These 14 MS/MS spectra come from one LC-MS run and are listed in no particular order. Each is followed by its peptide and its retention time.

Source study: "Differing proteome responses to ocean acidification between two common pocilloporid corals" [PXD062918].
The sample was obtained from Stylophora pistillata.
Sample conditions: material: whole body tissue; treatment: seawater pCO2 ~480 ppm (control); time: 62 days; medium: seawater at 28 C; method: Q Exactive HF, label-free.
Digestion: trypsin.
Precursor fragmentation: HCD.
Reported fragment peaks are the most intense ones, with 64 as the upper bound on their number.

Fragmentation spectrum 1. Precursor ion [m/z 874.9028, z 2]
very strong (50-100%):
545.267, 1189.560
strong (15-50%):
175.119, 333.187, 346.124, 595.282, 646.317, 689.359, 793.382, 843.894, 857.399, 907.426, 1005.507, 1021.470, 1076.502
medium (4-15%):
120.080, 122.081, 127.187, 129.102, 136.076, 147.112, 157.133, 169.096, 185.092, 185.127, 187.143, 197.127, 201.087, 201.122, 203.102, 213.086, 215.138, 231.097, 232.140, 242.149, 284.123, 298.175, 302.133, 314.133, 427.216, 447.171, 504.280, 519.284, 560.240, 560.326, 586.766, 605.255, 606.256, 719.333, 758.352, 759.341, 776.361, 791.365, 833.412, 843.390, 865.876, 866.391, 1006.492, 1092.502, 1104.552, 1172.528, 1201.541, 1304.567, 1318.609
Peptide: ITTEDPANNFTPDTGR
Estimated probability: 90%
Labelled peaks: y1+ +R (175.119), y2+ +G (232.140), y3+ +T (333.187), y5+ +PD (545.267), y6+ +T (646.317), y7+ +F (793.382), y8+ +N (907.426), y9+ +N (1021.470), y10+ +A (1092.502), y11+ +P (1189.560), y11++ (595.282), b2+ +IT (215.138), y7-NH3+ (776.361), y11-NH3+ (1172.528), y11-NH3++ (586.766), b2-H2O+ (197.127), b3-H2O+ (298.175), b4-H2O+ (427.216), a2+ (187.143), p-NH3++ (866.391), int. PA (169.096), int. DP-CO (185.092), int. TT (203.102), int. DP (213.086), int. TE (231.097), int. DPA (284.123), int. TPD (314.133), int. TED (346.124), int. TTED (447.171), immonium F (120.080)
Retention time: 39.3 min

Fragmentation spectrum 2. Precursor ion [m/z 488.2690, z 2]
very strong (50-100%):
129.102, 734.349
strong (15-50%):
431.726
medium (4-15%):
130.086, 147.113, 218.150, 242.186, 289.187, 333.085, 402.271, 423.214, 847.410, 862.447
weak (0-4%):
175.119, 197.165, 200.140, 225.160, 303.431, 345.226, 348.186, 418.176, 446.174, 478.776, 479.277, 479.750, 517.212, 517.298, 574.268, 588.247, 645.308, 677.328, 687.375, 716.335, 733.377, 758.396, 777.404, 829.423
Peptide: IKGC[Carbamidomethyl]DIAAK
Estimated probability: 99%
Labelled peaks: y1+ +K (147.113), y2+ +A (218.150), y3+ +A (289.187), y4+ +I (402.271), y5+ +D (517.298), y6+ +C[Carbamidomethyl] (677.328), y7+ +G (734.349), y8+ +K (862.447), y8++ (431.726), b2+ +IK (242.186), b5+ +GC[Carbamidomethyl]D (574.268), b8+ +IAA (829.423), y1-H2O+ (129.102), y1-NH3+ (130.086), y2-H2O+ (200.140), y7-H2O+ (716.335), y8-NH3++ (423.214), b2-NH3+ (225.160), p-NH3++ (479.750), int. GC[Carbamidomethyl]D (333.085), int. GC[Carbamidomethyl]DI (446.174)
Retention time: 4.4 min

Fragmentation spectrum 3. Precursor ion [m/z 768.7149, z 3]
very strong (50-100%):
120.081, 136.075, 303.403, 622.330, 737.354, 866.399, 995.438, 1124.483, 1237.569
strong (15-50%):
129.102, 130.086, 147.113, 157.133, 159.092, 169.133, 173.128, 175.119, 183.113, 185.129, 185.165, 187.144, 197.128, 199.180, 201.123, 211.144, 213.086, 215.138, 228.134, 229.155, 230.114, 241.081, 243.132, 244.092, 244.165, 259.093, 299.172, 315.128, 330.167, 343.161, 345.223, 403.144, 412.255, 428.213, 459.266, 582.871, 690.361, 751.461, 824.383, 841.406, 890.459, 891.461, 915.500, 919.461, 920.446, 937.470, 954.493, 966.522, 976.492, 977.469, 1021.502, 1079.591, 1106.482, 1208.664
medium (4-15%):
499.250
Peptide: AINEALNDLLIEEEDYNGLR
Estimated probability: 99%
Labelled peaks: y1+ +R (175.119), y3+ +GL (345.223), y4+ +N (459.266), y5+ +Y (622.330), y6+ +D (737.354), y7+ +E (866.399), y8+ +E (995.438), y9+ +E (1124.483), y10+ +I (1237.569), b2+ +AI (185.129), b3+ +N (299.172), b4+ +E (428.213), b5+ +A (499.250), b8+ +LND (841.406), b9+ +L (954.493), y9-H2O+ (1106.482), b8-NH3+ (824.383), b9-NH3+ (937.470), a2+ (157.133), int. IE-CO (215.138), int. IN (228.134), int. EE-H2O (241.081), int. IE (243.132), int. NE (244.092), int. EE (259.093), int. NEA (315.128), int. LND (343.161), immonium Y (136.075)
Retention time: 72.2 min

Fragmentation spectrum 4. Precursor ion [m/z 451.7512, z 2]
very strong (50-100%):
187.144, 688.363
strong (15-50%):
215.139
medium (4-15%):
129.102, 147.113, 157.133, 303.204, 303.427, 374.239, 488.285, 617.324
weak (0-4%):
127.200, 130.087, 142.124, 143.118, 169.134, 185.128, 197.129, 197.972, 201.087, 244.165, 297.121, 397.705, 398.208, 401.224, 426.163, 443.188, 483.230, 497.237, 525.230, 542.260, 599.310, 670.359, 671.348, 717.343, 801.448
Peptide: TLAENAGVK
Estimated probability: 99%
Labelled peaks: y1+ +K (147.113), y3+ +GV (303.204), y4+ +A (374.239), y5+ +N (488.285), y6+ +E (617.324), y7+ +A (688.363), y8+ +L (801.448), y8++ (401.224), b2+ +TL (215.139), y1-H2O+ (129.102), y1-NH3+ (130.087), y6-H2O+ (599.310), y7-H2O+ (670.359), b2-H2O+ (197.129), a2+ (187.144), int. LA-CO (157.133), int. LA (185.128), int. AE (201.087)
Retention time: 8.0 min

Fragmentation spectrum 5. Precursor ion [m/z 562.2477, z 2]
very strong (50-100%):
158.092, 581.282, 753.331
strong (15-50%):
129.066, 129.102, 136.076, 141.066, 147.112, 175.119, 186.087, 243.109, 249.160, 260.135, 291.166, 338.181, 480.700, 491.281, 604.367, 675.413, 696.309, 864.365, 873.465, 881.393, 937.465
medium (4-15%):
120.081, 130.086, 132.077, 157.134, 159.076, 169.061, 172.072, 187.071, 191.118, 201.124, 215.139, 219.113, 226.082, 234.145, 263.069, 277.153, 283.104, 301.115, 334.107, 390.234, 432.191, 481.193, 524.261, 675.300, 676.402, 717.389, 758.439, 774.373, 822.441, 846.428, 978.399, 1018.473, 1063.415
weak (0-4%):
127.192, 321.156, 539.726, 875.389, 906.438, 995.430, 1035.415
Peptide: AGNQGDGWYR
Estimated probability: 99%
Labelled peaks: y1+ +R (175.119), y2+ +Y (338.181), y3+ +W (524.261), y4+ +G (581.282), y5+ +D (696.309), y6+ +G (753.331), y7+ +Q (881.393), y8+ +N (995.430), b2+ +AG (129.066), b3+ +N (243.109), y1-NH3+ (158.092), y2-NH3+ (321.156), y7-NH3+ (864.365), y7-H2O++ (432.191), y8-NH3+ (978.399), b3-NH3+ (226.082), int. GN (172.072), int. QG (186.087), int. QGD (301.115), immonium Y (136.076)
Retention time: 12.2 min

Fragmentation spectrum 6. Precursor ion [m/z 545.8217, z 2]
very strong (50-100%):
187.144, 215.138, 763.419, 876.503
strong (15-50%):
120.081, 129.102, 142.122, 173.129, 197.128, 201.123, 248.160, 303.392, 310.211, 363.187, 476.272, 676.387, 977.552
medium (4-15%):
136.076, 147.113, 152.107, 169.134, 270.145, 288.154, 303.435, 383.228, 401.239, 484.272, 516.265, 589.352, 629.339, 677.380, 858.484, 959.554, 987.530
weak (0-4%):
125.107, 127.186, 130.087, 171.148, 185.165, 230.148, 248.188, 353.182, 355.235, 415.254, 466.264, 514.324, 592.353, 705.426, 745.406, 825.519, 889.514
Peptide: LTLSSLIDTK
Estimated probability: 99%
Labelled peaks: y1+ +K (147.113), y2+ +T (248.160), y3+ +D (363.187), y4+ +I (476.272), y5+ +L (589.352), y6+ +S (676.387), y7+ +S (763.419), y8+ +L (876.503), y9+ +T (977.552), b2+ +LT (215.138), b4+ +LS (415.254), y1-H2O+ (129.102), y1-NH3+ (130.087), y2-H2O+ (230.148), y7-H2O+ (745.406), y8-H2O+ (858.484), b2-H2O+ (197.128), b3-H2O+ (310.211), b5-H2O+ (484.272), a2+ (187.144), int. LS-CO (173.129), int. LS (201.123), int. LSS-H2O (270.145), int. LSS (288.154), int. LSSL (401.239)
Retention time: 66.5 min

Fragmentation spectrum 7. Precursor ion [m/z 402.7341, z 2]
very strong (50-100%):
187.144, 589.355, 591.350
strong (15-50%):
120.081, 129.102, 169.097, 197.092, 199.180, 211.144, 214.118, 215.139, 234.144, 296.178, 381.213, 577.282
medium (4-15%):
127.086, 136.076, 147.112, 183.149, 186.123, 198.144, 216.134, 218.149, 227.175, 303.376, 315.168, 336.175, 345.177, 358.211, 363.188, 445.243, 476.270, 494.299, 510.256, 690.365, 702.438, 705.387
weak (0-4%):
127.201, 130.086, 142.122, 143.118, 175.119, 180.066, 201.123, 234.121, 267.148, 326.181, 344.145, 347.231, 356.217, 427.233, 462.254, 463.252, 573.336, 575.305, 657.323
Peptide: VNPLFSK
Estimated probability: 99%
Labelled peaks: y1+ +K (147.112), y2+ +S (234.144), y3+ +F (381.213), y4+ +L (494.299), y5+ +P (591.350), y5++ (296.178), y6+ +N (705.387), b2+ +VN (214.118), y1-H2O+ (129.102), y1-NH3+ (130.086), y2-H2O+ (216.134), y5-H2O+ (573.336), b2-NH3+ (197.092), a2+ (186.123), int. PLF (358.211), int. PLFS (445.243), immonium F (120.081)
Retention time: 19.8 min

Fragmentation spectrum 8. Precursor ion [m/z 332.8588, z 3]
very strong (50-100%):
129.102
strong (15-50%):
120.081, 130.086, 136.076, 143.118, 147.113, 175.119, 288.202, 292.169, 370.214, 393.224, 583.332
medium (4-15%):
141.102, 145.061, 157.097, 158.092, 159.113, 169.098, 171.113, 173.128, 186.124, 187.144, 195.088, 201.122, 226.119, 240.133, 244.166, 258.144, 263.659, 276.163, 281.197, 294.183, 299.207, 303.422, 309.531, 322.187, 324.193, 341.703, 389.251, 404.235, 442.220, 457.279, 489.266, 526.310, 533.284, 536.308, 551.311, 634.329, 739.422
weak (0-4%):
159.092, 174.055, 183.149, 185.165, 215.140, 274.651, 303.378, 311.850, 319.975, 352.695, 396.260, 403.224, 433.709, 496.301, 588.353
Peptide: SGIGVGHLTR
Estimated probability: 99%
Labelled peaks: y1+ +R (175.119), y3+ +LT (389.251), y4+ +H (526.310), y4++ (263.659), y5+ +G (583.332), y5++ (292.169), y6++ +V (341.703), y7+ +G (739.422), y7++ (370.214), b2+ +SG (145.061), b3+ +I (258.144), y1-NH3+ (158.092), y3-H2O++ (186.124), b3-H2O+ (240.133)
Retention time: 59.2 min

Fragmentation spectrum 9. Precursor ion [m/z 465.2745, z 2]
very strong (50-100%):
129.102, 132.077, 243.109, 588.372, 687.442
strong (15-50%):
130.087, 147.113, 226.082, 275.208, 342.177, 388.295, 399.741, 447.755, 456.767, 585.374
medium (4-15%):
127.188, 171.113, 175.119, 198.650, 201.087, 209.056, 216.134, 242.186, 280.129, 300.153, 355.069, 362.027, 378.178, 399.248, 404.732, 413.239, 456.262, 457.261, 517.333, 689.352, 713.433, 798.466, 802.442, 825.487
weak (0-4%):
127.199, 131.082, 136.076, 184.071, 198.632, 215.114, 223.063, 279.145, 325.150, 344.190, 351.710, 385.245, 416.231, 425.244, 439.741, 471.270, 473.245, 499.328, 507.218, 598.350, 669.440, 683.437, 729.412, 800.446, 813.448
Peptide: NQVAELKK
Estimated probability: 99%
Labelled peaks: y1+ +K (147.113), y2+ +K (275.208), y3+ +L (388.295), y4+ +E (517.333), y5+ +A (588.372), y6+ +V (687.442), b2+ +NQ (243.109), b3+ +V (342.177), y1-H2O+ (129.102), y1-NH3+ (130.087), y4-H2O+ (499.328), y7-NH3+ (798.466), y7-H2O++ (399.248), y7-NH3++ (399.741), b2-NH3+ (226.082), b3-NH3+ (325.150), a2+ (215.114), p-NH3++ (456.767), int. VA (171.113), int. AE (201.087), int. LK (242.186), int. VAE (300.153), int. VAEL (413.239)
Retention time: 3.0 min

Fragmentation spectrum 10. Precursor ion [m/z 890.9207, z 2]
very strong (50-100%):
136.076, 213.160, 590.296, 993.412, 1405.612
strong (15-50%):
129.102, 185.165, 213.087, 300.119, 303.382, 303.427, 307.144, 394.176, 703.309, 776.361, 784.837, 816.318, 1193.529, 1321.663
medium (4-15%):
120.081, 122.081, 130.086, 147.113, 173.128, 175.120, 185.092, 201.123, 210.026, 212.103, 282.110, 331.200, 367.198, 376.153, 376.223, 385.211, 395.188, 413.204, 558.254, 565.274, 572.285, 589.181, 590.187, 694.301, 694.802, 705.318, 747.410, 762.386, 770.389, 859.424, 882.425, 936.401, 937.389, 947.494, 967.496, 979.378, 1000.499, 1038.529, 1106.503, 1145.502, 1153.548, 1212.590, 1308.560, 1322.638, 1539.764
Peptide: VLYPDSIGC[Carbamidomethyl]ADPVSC[Carbamidomethyl]K
Estimated probability: 99%
Labelled peaks: y1+ +K (147.113), y2+ +C[Carbamidomethyl] (307.144), y3+ +S (394.176), y5+ +PV (590.296), y6+ +D (705.318), y7+ +A (776.361), y8+ +C[Carbamidomethyl] (936.401), y9+ +G (993.412), y10+ +I (1106.503), y11+ +S (1193.529), y12+ +D (1308.560), y13+ +P (1405.612), y13++ (703.309), y14++ +Y (784.837), b2+ +VL (213.160), b3+ +Y (376.223), y1-H2O+ (129.102), y1-NH3+ (130.086), y5-H2O+ (572.285), y13-H2O++ (694.301), y13-NH3++ (694.802), a2+ (185.165), int. SI-CO (173.128), int. PD-CO (185.092), int. SI (201.123), int. PD (213.087), int. PDS-H2O (282.110), int. PDS (300.119), int. YPD (376.153), int. PDSI (413.204), immonium Y (136.076)
Retention time: 55.0 min

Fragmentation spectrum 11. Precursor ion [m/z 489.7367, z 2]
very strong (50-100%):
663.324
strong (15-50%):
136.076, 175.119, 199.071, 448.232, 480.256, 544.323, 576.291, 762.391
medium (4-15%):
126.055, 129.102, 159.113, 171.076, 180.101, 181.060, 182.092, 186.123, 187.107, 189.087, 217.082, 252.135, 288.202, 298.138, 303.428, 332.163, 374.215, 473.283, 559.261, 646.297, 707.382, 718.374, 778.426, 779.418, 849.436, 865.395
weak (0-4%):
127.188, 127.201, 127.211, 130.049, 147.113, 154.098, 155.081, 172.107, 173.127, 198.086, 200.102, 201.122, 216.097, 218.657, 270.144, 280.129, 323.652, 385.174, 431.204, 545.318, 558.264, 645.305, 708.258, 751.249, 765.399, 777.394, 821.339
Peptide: ESVSQC[Carbamidomethyl]IR
Estimated probability: 99%
Labelled peaks: y1+ +R (175.119), y2+ +I (288.202), y3+ +C[Carbamidomethyl] (448.232), y4+ +Q (576.291), y5+ +S (663.324), y5++ (332.163), y6+ +V (762.391), b2+ +ES (217.082), y3-NH3+ (431.204), y4-NH3+ (559.261), y5-NH3+ (646.297), y5-NH3++ (323.652), b2-H2O+ (199.071), b3-H2O+ (298.138), b4-H2O+ (385.174), a2+ (189.087), int. SV-CO (159.113), int. SV (187.107), int. SQ-H2O (198.086), int. SQ (216.097)
Retention time: 8.3 min

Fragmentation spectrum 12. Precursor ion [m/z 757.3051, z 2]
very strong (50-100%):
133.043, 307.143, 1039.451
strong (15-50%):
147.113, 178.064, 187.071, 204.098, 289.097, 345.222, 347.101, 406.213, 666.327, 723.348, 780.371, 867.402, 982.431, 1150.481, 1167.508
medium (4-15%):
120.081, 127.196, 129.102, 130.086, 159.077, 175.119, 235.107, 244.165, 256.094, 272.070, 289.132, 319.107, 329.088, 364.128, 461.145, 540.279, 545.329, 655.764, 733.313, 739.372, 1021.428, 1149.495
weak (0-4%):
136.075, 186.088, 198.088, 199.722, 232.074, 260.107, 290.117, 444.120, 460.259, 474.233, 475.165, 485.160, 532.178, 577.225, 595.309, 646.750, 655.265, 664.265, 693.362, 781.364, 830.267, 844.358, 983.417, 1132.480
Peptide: DAC[Carbamidomethyl]QGDSGGPYVC[Carbamidomethyl]K
Estimated probability: 99%
Labelled peaks: y1+ +K (147.113), y2+ +C[Carbamidomethyl] (307.143), y3+ +V (406.213), y5+ +PY (666.327), y6+ +G (723.348), y7+ +G (780.371), y8+ +S (867.402), y9+ +D (982.431), y10+ +G (1039.451), y11+ +Q (1167.508), b2+ +DA (187.071), b3+ +C[Carbamidomethyl] (347.101), b4+ +Q (475.165), b5+ +G (532.178), y1-H2O+ (129.102), y1-NH3+ (130.086), y2-H2O+ (289.132), y2-NH3+ (290.117), y11-H2O+ (1149.495), y11-NH3+ (1150.481), y12-H2O++ (655.265), y12-NH3++ (655.764), b3-H2O+ (329.088), b9-H2O+ (830.267), a2+ (159.077), a3+ (319.107), int. QG (186.088), int. AC[Carbamidomethyl] (232.074), int. VC[Carbamidomethyl] (260.107), int. C[Carbamidomethyl]Q (289.097), int. C[Carbamidomethyl]QGD (461.145), immonium C(cam) (133.043), immonium Y (136.075)
Retention time: 13.4 min

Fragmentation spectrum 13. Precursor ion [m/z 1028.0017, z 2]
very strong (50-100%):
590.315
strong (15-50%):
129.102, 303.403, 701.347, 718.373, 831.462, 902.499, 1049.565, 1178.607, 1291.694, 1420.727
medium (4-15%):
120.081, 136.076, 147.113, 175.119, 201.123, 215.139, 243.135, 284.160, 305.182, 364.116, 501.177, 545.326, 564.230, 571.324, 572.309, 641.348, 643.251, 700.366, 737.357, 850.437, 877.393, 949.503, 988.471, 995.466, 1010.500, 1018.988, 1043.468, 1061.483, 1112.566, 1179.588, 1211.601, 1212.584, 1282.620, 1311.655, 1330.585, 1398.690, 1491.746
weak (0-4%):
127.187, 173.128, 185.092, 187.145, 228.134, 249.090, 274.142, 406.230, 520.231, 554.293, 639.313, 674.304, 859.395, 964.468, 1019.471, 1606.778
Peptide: VTTM[Oxidation]DAELEFAIQPSTTGK
Estimated probability: 99%
Labelled peaks: y1+ +K (147.113), y3+ +TG (305.182), y4+ +T (406.230), y6+ +PS (590.315), y7+ +Q (718.373), y8+ +I (831.462), y9+ +A (902.499), y10+ +F (1049.565), y11+ +E (1178.607), y12+ +L (1291.694), y13+ +E (1420.727), y14+ +A (1491.746), y15+ +D (1606.778), b2+ +VT (201.123), b5+ +TM[Oxidation]D (564.230), b8+ +AEL (877.393), y1-H2O+ (129.102), y6-H2O+ (572.309), y7-H2O+ (700.366), y7-NH3+ (701.347), b3-H2O+ (284.160), b8-H2O+ (859.395), a2+ (173.128), p-H2O++ (1018.988), p-NH3++ (1019.471), int. PS (185.092), int. EL-CO (215.139), int. EL (243.135), int. TM[Oxidation] (249.090), int. TM[Oxidation]D (364.116), immonium F (120.081)
Retention time: 59.9 min

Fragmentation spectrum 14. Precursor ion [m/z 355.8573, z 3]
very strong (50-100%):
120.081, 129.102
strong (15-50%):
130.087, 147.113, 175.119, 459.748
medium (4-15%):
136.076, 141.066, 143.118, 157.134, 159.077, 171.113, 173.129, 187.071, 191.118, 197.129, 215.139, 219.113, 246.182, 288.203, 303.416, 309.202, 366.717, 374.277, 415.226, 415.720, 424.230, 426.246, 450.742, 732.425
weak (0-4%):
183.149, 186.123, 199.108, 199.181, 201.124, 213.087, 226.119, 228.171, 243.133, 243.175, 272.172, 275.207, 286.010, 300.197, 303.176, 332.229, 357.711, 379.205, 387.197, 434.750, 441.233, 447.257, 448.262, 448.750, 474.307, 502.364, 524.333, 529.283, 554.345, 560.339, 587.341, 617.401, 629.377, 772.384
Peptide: FADDDKKVK
Estimated probability: 99%
Labelled peaks: y1+ +K (147.113), y2+ +V (246.182), y3+ +K (374.277), y5+ +DK (617.401), y5++ (309.202), y6+ +D (732.425), y6++ (366.717), y7++ +D (424.230), y8++ +A (459.748), b2+ +FA (219.113), y1-H2O+ (129.102), y1-NH3+ (130.087), y2-H2O+ (228.171), y4-NH3++ (243.175), y5-H2O++ (300.197), y6-H2O++ (357.711), y7-H2O++ (415.226), y7-NH3++ (415.720), y8-H2O++ (450.742), a2+ (191.118), int. AD-CO (159.077), int. AD (187.071), immonium F (120.081)
Retention time: 55.1 min